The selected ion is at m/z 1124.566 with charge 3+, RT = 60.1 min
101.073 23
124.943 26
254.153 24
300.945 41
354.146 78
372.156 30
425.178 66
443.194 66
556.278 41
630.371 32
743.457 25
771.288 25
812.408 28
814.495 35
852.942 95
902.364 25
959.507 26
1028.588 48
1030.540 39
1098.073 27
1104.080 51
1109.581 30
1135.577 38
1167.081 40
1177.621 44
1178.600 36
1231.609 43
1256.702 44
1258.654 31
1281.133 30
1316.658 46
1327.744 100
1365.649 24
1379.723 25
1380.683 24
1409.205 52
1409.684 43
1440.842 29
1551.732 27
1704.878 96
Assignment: ENQALGQAVENAEVDVPEVMIEQETEMLKK (0.60)
Precursor neutral mass: 3370.676 Da
Interpreted peaks:
101.073 23 immonium Q
124.943 26 n/a
254.153 24 n/a
300.945 41 n/a
354.146 78 b3-H2O
372.156 30 b3
425.178 66 b4-H2O
443.194 66 b4
556.278 41 b5
630.371 32 y5-H2O
743.457 25 n/a
771.288 25 n/a
812.408 28 n/a
814.495 35 n/a
852.942 95 y14++
902.364 25 n/a
959.507 26 n/a
1028.588 48 n/a
1030.540 39 n/a
1098.073 27 n/a
1104.080 51 n/a
1109.581 30 n/a
1135.577 38 y9
1167.081 40 n/a
1177.621 44 n/a
1178.600 36 n/a
1231.609 43 n/a
1256.702 44 n/a
1258.654 31 n/a
1281.133 30 n/a
1316.658 46 n/a
1327.744 100 n/a
1365.649 24 n/a
1379.723 25 n/a
1380.683 24 n/a
1409.205 52 n/a
1409.684 43 n/a
1440.842 29 n/a
1551.732 27 n/a
1704.878 96 y14

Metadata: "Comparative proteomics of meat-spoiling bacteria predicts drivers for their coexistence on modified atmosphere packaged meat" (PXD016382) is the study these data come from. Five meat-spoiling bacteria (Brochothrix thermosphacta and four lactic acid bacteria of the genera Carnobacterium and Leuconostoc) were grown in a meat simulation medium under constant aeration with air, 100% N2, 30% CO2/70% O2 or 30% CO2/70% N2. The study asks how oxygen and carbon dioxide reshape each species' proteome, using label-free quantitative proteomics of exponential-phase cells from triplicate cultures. Experimental condition: material: bacterial cells; medium: meat simulation medium; time: exponential growth phase. Proteins were subjected to digestion with trypsin. Fragmentation: HCD; instrument: Q Exactive HF-X.